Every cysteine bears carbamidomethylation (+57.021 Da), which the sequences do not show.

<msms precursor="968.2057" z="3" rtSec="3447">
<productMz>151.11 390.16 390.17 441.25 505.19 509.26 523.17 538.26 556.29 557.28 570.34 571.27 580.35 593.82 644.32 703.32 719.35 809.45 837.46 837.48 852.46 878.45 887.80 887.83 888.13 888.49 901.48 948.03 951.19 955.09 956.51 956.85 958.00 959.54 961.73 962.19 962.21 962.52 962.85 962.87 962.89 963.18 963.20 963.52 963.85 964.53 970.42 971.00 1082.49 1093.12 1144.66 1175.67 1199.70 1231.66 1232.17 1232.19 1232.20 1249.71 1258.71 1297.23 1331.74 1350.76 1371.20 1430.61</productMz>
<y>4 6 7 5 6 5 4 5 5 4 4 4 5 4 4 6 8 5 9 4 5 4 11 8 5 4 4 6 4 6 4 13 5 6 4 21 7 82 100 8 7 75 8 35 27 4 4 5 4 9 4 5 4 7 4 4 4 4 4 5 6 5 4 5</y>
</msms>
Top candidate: QIAKDYGVLIEGAGVALRGLFIIDGEGK - 90%
Formula: C132H216N34O39
Calculated monoisotopic mass: 2901.5964 Da
Bond coverage: 11 of 27
Neutral mass: 2901.595 Da
Stretches of unproven order: Q1-I2, A3-K4, G7-I10, A13-G19, F21-I23, G25-K28
Peak assignments: 962.52 p-H2O^3 | 956.85 b19^2 | 887.80 y26^3 | 1093.12 y22^2 | 837.46 y17^2 | 719.35 b6 | 390.17 y4 | 1231.66 y24^2 | 505.19 y5 | 441.25 b4 | 556.29 b5 | 538.26 b5-H2O | 970.42 b9-H2O | 901.48 y18^2 | 644.32 b12^2 | 878.45 y8 | 1199.70 b23^2

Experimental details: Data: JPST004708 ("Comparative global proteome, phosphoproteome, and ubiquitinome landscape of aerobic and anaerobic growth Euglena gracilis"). The sample is from Euglena gracilis. Conditions of this sample: strain: NIES-48; material: cells; treatment: aerobic; medium: nitrogen-free modified Cramer-Myers medium pH 3.5; extract: K-epsilon-GG ubiquitin remnant peptide enrichment; method: timsTOF HT, 60 min gradient, DDA. Digestion protease: trypsin. Fragment tolerance: 0.5 m/z.